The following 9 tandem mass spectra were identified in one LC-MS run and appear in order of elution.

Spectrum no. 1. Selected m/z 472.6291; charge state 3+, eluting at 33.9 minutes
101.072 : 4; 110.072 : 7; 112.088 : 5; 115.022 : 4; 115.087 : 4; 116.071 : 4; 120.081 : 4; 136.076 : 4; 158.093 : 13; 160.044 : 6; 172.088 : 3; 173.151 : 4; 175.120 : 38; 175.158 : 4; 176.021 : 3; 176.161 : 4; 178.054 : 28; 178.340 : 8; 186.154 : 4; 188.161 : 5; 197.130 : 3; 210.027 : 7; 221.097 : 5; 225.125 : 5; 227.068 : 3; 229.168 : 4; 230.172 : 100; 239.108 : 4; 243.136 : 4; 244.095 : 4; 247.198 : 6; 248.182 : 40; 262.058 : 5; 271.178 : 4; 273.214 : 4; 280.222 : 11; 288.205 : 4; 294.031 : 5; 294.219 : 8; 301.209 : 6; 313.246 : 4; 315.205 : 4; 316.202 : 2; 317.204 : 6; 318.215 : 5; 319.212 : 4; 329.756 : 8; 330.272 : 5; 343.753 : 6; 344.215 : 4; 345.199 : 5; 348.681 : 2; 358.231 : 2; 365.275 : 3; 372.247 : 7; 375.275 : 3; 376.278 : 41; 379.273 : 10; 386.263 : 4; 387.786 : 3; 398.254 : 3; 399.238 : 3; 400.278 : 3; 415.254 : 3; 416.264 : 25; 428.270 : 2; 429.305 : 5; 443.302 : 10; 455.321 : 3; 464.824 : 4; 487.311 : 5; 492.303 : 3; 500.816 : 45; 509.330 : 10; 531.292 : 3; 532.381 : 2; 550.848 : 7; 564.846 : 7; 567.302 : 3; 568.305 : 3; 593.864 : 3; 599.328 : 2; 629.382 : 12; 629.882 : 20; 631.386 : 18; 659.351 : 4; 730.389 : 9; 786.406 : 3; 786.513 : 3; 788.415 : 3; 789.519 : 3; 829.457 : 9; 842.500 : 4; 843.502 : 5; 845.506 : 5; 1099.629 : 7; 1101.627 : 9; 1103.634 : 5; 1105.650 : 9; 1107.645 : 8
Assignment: (+229.16)-K(+229.16)VAQDQLR [99%]
Annotated peaks:
* 230.17 = intact tag
* 500.82 = b5(2+)
* 175.12 = y1
* 416.26 = y3
* 158.09 = y1-17
* 443.30 = b4(2+)
* 379.27 = b3(2+)
* 730.39 = y6
* 829.46 = y7
* 294.22 = b1(2+)
* 564.85 = b6(2+)
* 343.75 = b2(2+)
* 112.09 = imm. R-17
* 101.07 = imm. Q
* 659.35 = y5
* 288.21 = y2
* 271.18 = y2-17
* 399.24 = y3-17
* 492.30 = b5-17(2+)
* 398.25 = y3-18
* 531.29 = y4

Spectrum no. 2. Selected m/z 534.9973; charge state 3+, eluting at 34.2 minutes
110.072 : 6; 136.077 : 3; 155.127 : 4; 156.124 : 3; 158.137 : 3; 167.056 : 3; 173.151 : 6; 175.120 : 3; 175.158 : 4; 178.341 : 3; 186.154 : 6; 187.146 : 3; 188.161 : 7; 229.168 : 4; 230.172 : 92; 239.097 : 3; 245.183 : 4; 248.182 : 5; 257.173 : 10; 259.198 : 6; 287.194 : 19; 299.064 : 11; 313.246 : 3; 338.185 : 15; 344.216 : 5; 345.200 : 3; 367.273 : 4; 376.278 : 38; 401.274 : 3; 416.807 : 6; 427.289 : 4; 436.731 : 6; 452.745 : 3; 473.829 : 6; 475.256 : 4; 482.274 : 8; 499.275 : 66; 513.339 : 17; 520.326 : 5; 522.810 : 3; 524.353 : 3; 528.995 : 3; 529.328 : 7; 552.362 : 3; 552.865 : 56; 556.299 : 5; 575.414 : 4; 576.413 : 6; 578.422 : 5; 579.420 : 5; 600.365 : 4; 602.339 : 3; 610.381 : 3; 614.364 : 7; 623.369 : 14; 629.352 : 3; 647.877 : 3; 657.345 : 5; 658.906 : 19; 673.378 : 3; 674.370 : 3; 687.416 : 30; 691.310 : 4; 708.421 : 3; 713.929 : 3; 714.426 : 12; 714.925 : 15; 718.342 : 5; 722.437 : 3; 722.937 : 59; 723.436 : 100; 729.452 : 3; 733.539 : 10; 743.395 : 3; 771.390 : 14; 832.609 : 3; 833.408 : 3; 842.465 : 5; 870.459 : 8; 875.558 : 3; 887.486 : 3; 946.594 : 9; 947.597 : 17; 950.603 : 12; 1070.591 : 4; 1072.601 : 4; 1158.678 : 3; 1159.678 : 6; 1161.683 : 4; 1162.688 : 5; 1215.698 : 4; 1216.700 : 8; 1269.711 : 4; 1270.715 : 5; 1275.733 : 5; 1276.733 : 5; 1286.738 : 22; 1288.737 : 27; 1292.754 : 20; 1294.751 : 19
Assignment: (+229.16)-GPDGTNVK(+229.16)K(+229.16) [99%]
Annotated peaks:
* 230.17 = intact tag
* 499.28 = b3
* 552.87 = y6(2+)
* 376.28 = y1
* 658.91 = y8(2+)
* 287.19 = b1
* 771.39 = b6
* 733.54 = y2
* 870.46 = b7
* 529.33 = p-17(3+)
* 614.36 = b8(2+)
* 473.83 = y4(2+)
* 259.20 = a1
* 416.81 = y3(2+)
* 657.35 = b5
* 556.30 = b4
* 842.47 = a7
* 367.27 = y2(2+)
* 524.35 = y5(2+)
* 610.38 = y7(2+)
* 832.61 = y3
* 743.40 = a6
* 629.35 = a5
* 529.00 = p-18(3+)

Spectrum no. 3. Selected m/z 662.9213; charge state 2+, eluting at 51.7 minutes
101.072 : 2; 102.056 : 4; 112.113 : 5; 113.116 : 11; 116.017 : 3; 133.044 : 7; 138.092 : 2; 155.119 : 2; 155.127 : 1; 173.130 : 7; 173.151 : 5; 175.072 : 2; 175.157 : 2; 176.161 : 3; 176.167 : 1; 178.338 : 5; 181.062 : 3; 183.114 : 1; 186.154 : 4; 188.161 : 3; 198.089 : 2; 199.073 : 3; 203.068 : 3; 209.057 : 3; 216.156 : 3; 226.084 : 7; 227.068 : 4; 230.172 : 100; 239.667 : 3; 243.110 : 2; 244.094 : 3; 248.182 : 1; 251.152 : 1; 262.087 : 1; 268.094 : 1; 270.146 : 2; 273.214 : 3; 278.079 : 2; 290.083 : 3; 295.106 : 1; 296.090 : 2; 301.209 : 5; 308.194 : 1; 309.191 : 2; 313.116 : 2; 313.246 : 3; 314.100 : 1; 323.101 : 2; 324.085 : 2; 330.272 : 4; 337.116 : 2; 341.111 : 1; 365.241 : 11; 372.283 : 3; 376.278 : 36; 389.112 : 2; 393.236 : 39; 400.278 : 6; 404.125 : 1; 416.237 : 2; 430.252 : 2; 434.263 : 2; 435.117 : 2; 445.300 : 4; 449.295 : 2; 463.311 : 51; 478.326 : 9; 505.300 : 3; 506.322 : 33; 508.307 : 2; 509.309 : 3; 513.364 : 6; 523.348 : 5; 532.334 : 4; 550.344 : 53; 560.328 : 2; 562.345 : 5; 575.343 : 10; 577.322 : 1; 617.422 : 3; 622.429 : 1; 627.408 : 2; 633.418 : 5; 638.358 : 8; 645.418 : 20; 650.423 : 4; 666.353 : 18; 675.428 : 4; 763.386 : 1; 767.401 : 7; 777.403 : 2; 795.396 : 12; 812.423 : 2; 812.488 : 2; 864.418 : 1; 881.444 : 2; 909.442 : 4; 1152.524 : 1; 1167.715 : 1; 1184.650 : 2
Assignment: (+229.16)-AVLHIGEK(+229.16) [90%]
Annotated peaks:
* 230.17 = intact tag
* 376.28 = y1
* 400.28 = b2
* 513.36 = b3
* 301.21 = b1
* 562.35 = y3
* 102.06 = imm. E
* 675.43 = y4
* 650.42 = b4
* 273.21 = a1
* 372.28 = a2
* 812.49 = y5
* 622.43 = a4

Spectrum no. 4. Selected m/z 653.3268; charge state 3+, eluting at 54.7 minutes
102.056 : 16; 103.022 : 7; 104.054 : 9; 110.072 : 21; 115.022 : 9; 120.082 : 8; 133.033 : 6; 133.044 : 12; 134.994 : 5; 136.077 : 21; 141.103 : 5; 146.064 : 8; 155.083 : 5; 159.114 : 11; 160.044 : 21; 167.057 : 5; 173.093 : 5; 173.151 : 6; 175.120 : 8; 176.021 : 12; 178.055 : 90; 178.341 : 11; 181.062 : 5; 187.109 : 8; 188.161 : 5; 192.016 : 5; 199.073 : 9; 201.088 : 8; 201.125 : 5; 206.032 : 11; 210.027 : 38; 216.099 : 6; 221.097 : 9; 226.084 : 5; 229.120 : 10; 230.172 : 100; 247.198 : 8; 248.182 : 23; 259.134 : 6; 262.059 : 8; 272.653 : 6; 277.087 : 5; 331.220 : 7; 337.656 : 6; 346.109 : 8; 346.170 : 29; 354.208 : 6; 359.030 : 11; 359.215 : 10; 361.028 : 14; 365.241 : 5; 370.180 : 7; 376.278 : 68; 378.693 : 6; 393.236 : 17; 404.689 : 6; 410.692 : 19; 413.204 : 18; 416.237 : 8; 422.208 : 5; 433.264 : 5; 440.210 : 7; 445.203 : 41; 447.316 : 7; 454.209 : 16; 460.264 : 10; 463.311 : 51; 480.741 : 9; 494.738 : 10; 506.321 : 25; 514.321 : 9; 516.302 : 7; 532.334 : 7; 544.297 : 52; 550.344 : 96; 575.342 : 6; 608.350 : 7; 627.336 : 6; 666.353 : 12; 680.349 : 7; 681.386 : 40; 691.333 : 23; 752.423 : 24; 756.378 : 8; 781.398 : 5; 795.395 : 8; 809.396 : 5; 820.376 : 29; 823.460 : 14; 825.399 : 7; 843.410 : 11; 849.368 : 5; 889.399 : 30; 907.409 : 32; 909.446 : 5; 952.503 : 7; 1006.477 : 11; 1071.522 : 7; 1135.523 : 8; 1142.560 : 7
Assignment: (+229.16)-EGQM(+15.99)ESVEAAMSSK(+229.16) [99%]
Annotated peaks:
* 230.17 = intact tag
* 550.34 = y3
* 376.28 = y1
* 544.30 = b3
* 463.31 = y2
* 681.39 = y4
* 907.41 = b6
* 889.40 = b6-18
* 820.38 = b5
* 752.42 = y5
* 691.33 = b4
* 102.06 = imm. E
* 823.46 = y6
* 1006.48 = b7
* 843.41 = b6-64
* 359.22 = b1
* 104.05 = imm. M
* 416.24 = b2
* 1135.52 = b8
* 756.38 = b5-64
* 532.33 = y3-18
* 952.50 = y7
* 1071.52 = b8-64
* 331.22 = a1
* 516.30 = a3
* 1142.56 = b9-64
* 627.34 = b4-64

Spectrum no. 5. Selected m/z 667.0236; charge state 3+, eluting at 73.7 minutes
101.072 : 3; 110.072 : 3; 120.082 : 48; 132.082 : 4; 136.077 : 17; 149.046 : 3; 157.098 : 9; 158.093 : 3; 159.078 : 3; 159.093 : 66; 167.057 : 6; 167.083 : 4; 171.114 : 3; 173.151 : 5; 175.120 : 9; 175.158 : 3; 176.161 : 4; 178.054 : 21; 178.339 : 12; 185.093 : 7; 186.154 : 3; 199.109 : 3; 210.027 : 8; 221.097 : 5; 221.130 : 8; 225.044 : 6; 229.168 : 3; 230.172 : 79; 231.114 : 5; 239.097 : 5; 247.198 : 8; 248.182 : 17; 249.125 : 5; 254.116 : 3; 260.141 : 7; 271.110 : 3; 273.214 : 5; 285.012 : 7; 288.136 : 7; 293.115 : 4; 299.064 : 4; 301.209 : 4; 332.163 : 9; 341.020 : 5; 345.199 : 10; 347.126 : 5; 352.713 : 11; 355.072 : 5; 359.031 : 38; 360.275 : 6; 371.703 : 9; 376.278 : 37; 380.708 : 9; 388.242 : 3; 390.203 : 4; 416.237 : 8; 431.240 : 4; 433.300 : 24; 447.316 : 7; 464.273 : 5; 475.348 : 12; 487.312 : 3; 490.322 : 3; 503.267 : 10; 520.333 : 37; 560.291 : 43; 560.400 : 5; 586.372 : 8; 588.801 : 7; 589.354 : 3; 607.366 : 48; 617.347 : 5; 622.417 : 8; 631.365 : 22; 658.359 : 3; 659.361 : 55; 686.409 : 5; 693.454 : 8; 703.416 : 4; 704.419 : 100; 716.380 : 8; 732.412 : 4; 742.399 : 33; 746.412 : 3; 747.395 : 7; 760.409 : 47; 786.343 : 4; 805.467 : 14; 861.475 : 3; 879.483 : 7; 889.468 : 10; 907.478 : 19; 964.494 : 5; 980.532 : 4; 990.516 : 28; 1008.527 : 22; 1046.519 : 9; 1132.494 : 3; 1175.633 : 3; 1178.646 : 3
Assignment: (+229.16)-DASGVTFTWTPSSGK(+229.16) [99%]
Annotated peaks:
* 704.42 = y5
* 230.17 = intact tag
* 159.09 = imm. W
* 659.36 = b5
* 607.37 = y4
* 120.08 = imm. F
* 760.41 = b6
* 560.29 = b4
* 376.28 = y1
* 520.33 = y3
* 742.40 = b6-18
* 990.52 = b8-18
* 433.30 = y2
* 631.37 = a5
* 1008.53 = b8
* 907.48 = b7
* 805.47 = y6
* 352.71 = y5(2+)
* 889.47 = b7-18
* 503.27 = b3
* 345.20 = b1
* 157.10 = internal GV
* 416.24 = b2
* 221.13 = internal TF-28
* 288.14 = internal TW
* 185.09 = internal PS
* 879.48 = a7
* 260.14 = internal TW-28
* 686.41 = y5-18
* 249.13 = internal TF
* 231.11 = internal TF-18
* 980.53 = a8
* 167.08 = internal PS-18
* 732.41 = a6
* 199.11 = internal TP
* 589.35 = y4-18
* 171.11 = internal TP-28
* 388.24 = a2
* 159.08 = internal AS

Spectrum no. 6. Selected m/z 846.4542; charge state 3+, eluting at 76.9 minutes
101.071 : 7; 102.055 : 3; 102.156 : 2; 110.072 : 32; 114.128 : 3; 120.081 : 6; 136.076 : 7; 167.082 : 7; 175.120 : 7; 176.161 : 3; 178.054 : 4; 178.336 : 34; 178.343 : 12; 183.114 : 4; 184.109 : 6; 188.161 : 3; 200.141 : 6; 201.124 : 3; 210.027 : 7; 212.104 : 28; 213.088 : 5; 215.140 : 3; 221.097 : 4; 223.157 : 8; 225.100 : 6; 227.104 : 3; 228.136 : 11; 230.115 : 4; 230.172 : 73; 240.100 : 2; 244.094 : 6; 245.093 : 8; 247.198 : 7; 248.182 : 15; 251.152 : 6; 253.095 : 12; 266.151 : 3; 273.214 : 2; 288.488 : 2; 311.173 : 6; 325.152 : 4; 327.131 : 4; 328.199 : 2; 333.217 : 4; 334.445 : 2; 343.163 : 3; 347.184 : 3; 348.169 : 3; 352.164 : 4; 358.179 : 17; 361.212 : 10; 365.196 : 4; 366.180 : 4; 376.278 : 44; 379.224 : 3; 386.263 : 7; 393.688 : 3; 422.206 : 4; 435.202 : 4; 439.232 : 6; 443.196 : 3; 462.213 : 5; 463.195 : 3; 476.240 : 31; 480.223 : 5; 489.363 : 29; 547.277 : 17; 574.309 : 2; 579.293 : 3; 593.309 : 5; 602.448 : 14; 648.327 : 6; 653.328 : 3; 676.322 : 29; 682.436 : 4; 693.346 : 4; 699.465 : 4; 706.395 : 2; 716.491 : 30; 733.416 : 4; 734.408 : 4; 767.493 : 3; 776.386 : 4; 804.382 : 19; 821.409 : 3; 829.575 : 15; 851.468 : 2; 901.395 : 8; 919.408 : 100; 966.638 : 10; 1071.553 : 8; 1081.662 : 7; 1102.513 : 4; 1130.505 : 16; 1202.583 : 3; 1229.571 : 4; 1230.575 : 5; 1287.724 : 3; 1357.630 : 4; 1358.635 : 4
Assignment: (+229.16)-MDAEQDPNVQVDHLNLLK(+229.16) [99%]
Annotated peaks:
* 919.41 = b6
* 230.17 = intact tag
* 376.28 = y1
* 110.07 = imm. H
* 476.24 = b2
* 716.49 = y4
* 676.32 = b4
* 489.36 = y2
* 212.10 = internal PN
* 804.38 = b5
* 547.28 = b3
* 1130.51 = b8
* 829.58 = y5
* 602.45 = y3
* 253.10 = internal DH
* 228.14 = internal VQ
* 361.21 = b1
* 966.64 = y6
* 223.16 = internal HL-28
* 901.40 = b6-18
* 1081.66 = y7
* 101.07 = imm. Q
* 648.33 = a4
* 439.23 = internal PNVQ
* 251.15 = internal HL
* 184.11 = internal PN-28
* 225.10 = internal DH-28
* 311.17 = internal PNV
* 244.09 = internal QD
* 200.14 = internal VQ-28
* 1230.58 = b9 M+1
* 213.09 = internal DP
* 480.22 = internal QVDH
* 776.39 = a5
* 333.22 = a1
* 352.16 = internal VDH
* 699.47 = y4-17
* 1229.57 = b9
* 327.13 = internal DPN
* 365.20 = internal HLN
* 1102.51 = a8
* 1358.64 = b10 M+1
* 1357.63 = b10
* 366.18 = internal DHL
* 653.33 = internal PNVQVD
* 102.06 = imm. E
* 343.16 = internal QVD

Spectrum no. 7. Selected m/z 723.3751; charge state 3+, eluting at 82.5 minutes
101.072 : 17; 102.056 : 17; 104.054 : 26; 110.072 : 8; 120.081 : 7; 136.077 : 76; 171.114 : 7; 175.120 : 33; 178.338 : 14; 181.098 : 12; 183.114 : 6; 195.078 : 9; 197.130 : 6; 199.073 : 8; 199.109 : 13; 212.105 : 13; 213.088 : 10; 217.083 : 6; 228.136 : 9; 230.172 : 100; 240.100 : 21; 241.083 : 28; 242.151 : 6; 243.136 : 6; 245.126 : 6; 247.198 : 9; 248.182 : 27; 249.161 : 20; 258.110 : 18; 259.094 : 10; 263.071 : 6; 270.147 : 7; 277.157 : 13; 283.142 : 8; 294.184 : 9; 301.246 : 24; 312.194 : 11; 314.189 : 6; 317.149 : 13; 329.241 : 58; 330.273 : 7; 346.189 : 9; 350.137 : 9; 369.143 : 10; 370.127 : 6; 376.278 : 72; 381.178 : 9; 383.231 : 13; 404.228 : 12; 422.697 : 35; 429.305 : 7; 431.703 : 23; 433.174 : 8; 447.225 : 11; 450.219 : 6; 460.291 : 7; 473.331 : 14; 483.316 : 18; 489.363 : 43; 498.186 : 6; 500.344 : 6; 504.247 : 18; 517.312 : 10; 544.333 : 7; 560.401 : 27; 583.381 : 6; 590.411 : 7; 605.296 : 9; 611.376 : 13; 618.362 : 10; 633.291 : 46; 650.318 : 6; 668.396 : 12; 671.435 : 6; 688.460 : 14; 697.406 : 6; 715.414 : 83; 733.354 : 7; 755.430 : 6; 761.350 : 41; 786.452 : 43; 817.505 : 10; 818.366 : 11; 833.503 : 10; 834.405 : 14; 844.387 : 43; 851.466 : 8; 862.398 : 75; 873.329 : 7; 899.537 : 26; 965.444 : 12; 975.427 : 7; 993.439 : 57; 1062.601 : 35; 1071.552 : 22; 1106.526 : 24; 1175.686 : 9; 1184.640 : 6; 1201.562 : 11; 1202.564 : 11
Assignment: (+229.16)-GC(+57.02)GEQTMIYLAPTLAASR [99%]
Annotated peaks:
* 230.17 = intact tag
* 715.41 = y7
* 136.08 = imm. Y
* 862.40 = b6
* 993.44 = b7
* 633.29 = b4
* 844.39 = b6-18
* 786.45 = y8
* 761.35 = b5
* 1062.60 = y10
* 175.12 = y1
* 104.05 = imm. M
* 899.54 = y9
* 1106.53 = b8
* 504.25 = b3
* 101.07 = imm. Q
* 102.06 = imm. E
* 834.41 = a6
* 383.23 = internal LAPT
* 965.44 = a7
* 404.23 = y4
* 312.19 = internal PTL
* 447.23 = b2
* 618.36 = y6
* 517.31 = y5
* 1175.69 = y11
* 605.30 = a4
* 294.18 = internal PTL-18
* 733.35 = a5
* 975.43 = b7-18
* 270.15 = internal APT
* 245.13 = y2-17
* 697.41 = y7-18

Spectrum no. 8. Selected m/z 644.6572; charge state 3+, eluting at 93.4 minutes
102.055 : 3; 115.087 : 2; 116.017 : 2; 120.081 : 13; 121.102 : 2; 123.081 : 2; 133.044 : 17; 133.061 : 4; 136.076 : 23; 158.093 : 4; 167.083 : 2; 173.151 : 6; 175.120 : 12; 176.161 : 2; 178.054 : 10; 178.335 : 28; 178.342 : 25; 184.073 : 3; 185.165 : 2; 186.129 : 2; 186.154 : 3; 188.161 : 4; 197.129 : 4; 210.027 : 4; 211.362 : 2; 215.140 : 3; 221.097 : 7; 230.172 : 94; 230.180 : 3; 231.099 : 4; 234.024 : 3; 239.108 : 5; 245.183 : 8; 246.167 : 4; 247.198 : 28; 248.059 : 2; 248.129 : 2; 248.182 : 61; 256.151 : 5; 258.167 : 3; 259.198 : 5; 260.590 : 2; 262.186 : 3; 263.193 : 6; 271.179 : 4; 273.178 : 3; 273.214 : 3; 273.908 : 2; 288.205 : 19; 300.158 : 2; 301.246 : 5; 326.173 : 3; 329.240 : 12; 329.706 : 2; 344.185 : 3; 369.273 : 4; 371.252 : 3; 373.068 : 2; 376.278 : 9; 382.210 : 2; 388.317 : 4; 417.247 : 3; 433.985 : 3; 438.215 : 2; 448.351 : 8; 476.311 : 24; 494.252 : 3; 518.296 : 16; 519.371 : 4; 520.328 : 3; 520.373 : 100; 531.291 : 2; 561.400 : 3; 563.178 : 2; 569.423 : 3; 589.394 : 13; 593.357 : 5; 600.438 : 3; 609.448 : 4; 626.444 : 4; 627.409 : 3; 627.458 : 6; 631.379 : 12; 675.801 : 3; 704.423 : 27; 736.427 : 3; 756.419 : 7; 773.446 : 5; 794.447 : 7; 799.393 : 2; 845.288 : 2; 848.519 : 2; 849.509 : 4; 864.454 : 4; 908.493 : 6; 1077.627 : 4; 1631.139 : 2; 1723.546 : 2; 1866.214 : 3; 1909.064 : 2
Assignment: (+229.16)-VFLDC(+57.02)C(+57.02)NYITELR [99%]
Annotated peaks:
* 230.17 = intact tag
* 704.42 = b4
* 476.31 = b2
* 136.08 = imm. Y
* 288.21 = y2
* 133.04 = imm. C(cam)
* 518.30 = y4
* 120.08 = imm. F
* 589.39 = b3
* 329.24 = b1
* 175.12 = y1
* 631.38 = y5
* 794.45 = y6
* 908.49 = y7
* 301.25 = a1
* 864.45 = b5
* 271.18 = y2-17
* 158.09 = y1-17
* 102.06 = imm. E
* 326.17 = internal ITE-18
* 561.40 = a3
* 344.19 = internal ITE
* 417.25 = y3

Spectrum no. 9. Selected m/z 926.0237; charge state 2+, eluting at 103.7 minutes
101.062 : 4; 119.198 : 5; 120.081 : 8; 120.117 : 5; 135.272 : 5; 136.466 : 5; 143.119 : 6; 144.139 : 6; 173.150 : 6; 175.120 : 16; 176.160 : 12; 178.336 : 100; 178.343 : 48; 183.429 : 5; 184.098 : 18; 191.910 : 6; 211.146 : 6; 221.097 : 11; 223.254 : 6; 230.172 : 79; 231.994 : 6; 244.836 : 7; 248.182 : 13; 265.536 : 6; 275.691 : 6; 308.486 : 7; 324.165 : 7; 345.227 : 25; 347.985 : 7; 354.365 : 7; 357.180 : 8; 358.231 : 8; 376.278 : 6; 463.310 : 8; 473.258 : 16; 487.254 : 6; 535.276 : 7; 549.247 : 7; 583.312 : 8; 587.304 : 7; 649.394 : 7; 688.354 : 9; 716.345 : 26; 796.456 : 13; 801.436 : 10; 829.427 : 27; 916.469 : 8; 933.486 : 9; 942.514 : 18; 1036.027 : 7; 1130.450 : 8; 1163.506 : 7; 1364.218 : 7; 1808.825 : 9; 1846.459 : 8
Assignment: (+229.16)-QDNEILIFWSK(+229.16) [99%]
Annotated peaks:
* 230.17 = intact tag
* 829.43 = b5
* 716.35 = b4
* 942.51 = b6
* 473.26 = b2
* 796.46 = y4
* 801.44 = a5
* 688.35 = a4
* 120.08 = imm. F
* 357.18 = internal NEI
* 463.31 = y2
* 358.23 = b1
* 649.39 = y3
* 587.30 = b3
* 376.28 = y1

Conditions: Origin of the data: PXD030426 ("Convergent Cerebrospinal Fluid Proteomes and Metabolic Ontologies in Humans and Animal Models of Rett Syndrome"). The study covers Homo sapiens and Rattus norvegicus. Protein digestion was performed with trypsin. Recorded with HCD fragmentation (instrument: Orbitrap Fusion Lumos).